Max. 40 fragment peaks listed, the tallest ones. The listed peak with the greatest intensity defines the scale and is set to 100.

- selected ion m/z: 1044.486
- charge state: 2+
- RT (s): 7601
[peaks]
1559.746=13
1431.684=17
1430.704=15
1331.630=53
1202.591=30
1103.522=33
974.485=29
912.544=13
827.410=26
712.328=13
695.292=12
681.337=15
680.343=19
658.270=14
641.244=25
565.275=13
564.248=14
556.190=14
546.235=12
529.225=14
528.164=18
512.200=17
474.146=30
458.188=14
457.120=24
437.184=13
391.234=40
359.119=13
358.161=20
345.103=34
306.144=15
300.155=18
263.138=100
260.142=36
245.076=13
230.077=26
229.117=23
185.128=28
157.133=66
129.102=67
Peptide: AIDNDEVEVEFFGTMKPF
ID confidence: near certain, 99%
Alternative assignments: none
Elemental formula: C95H138N20O31S
Monoisotopic mass: 2086.9558 Da
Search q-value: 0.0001
Peptide ends: one end was not made by the enzyme
Residues the ladder does not order: A1-I2, N4-D5, G13-M15, P17-F18
Assigned peaks: 263.138 y2, 391.234 y3, 680.343 y6, 827.410 y7, 974.485 y8, 1103.522 y9, 1202.591 y10, 1331.630 y11, 1430.704 y12, 1559.746 y13, 185.128 b2, 300.155 b3, 529.225 b5, 658.270 b6, 512.200 b5-17, 641.244 b6-17, 157.133 a2, 229.117 int. ID, 230.077 int. DN, 245.076 int. DE, 260.142 int. MK, 306.144 int. FGT, 345.103 int. DND, 358.161 int. EVE, 359.119 int. NDE, 437.184 int. FGTM, 458.188 int. IDND, 474.146 int. DNDE

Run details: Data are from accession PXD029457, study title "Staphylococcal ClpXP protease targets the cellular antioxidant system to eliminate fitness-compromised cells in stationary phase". Source species: Staphylococcus aureus. Digestion of the proteins employed trypsin. Which instrument? Orbitrap Fusion Lumos.